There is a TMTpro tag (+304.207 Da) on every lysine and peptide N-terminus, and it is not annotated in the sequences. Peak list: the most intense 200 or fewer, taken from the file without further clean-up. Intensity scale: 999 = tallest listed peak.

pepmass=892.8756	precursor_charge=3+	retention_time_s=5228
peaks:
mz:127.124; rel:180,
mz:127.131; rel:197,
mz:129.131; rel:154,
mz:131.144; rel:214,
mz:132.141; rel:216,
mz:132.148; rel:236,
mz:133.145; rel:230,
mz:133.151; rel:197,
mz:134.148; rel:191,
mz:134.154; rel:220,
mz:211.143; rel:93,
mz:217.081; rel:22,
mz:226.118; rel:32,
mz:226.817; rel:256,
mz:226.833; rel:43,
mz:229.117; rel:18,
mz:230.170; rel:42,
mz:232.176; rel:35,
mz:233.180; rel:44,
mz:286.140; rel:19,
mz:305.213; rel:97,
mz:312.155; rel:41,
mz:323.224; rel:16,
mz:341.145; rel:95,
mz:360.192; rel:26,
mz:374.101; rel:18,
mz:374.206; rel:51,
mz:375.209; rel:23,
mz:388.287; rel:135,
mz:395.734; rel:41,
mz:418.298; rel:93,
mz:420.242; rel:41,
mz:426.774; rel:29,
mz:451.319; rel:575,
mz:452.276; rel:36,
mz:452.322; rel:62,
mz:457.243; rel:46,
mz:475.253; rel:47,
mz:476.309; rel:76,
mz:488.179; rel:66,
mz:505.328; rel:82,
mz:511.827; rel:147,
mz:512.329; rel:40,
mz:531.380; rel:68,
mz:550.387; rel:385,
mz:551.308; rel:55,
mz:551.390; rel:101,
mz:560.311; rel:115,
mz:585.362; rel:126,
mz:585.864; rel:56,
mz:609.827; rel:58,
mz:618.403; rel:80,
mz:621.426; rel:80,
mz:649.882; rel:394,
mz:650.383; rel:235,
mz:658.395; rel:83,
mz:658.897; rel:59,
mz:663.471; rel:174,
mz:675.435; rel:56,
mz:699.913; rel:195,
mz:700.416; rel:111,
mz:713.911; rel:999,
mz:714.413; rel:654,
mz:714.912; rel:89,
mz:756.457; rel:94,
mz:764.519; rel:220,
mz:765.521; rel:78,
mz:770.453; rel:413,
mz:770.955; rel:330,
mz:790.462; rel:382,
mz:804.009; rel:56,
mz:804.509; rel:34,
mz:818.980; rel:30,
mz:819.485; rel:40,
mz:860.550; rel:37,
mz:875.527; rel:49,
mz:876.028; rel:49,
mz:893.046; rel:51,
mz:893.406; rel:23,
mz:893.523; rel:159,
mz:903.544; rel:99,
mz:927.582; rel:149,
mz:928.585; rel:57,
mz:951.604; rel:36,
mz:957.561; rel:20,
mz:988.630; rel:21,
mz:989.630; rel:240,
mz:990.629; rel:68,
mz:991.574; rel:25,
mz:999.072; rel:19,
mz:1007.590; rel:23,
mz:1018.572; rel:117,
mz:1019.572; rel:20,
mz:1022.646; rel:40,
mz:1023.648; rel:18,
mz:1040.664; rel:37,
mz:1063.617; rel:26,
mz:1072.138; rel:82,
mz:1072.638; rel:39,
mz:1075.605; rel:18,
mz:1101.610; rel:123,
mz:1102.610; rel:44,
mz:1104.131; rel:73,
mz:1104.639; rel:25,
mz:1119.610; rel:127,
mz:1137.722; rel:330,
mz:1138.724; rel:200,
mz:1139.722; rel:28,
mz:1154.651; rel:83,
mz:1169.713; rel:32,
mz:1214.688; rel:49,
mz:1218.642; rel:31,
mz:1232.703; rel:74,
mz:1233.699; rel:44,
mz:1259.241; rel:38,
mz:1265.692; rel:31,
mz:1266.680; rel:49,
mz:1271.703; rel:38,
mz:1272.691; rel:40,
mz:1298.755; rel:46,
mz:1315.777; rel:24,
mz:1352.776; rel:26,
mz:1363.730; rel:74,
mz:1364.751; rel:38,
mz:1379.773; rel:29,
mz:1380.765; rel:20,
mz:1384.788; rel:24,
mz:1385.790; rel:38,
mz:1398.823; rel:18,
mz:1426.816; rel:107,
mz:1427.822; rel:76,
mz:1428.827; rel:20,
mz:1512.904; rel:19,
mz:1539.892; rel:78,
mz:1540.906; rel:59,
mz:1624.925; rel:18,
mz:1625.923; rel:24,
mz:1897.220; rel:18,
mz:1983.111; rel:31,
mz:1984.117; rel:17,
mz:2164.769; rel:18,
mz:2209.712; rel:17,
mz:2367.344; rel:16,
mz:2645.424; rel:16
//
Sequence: DKVAFEQIPLYTLVK
Certainty: 0.65
Also possible: DKVAFEQLPLYTLVK (confidence 0.35)
I/L variants: identical fragment masses.
Observed mass: 2675.605 Da
Identified fragments under the best match: 713.911: b7(2+), 714.413: b7(2+) M+1, 451.319: y1, 770.453: b8(2+), 649.882: b6(2+), 550.387: y2, 770.955: b8(2+) M+1, 1137.722: y7, 132.148: reporter, 650.383: b6(2+) M+1, 133.145: reporter, 134.154: reporter, 764.519: y4, 132.141: reporter, 131.144: reporter, 1138.724: y7 M+1, 127.131: reporter, 133.151: reporter, 134.148: reporter, 127.124: reporter, 663.471: y3, 129.131: reporter, 927.582: y5, 511.827: b4(2+), 585.362: b5(2+), 1426.816: b7, 551.390: y2 M+1, 305.213: tag ion, 211.143: int IP, 714.912: b7(2+) M+2, 765.521: y4 M+1, 1539.892: b8, 476.309: b3(2+), 1427.822: b7 M+1, 452.322: y1 M+1, 1540.906: b8 M+1, 928.585: y5 M+1, 585.864: b5(2+) M+1, 374.206: int PLY, 876.028: b10(2+) M+1, 875.527: b10(2+), 475.253: int PLYT, 1298.755: b6, 420.242: b1, 819.485: b9(2+) M+1, 1022.646: b4, 512.329: b4(2+) M+1, 1040.664: y6, 951.604: b3, 1169.713: b5, 818.980: b9(2+), 426.774: b2(2+), 1139.722: y7 M+2, 375.209: int PLY M+1, 1428.827: b7 M+2, 999.072: b12-NH3(2+), 1023.648: b4 M+1, 1398.823: a7
Likely interfering peptide: LSLGDLDTLM[Oxidation]PQDMINAKPISAAVK (4+, m/z 893.25): 505.328: b2, 621.426: y3, 675.435: b4, 790.462: b5, 903.544: b6, 989.630: y7, 1018.572: b7, 1232.703: b9

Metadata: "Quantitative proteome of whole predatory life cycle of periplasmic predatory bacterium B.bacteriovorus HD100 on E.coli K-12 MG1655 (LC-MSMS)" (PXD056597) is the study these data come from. Sampled organism(s): Bdellovibrio bacteriovorus HD100. The sample: strain: HD100 and K-12 MG1655; material: cell pellet; genotype: wild type; medium: Ca/HEPES buffer. Cleaved with trypsin. Recorded on Orbitrap Fusion Lumos.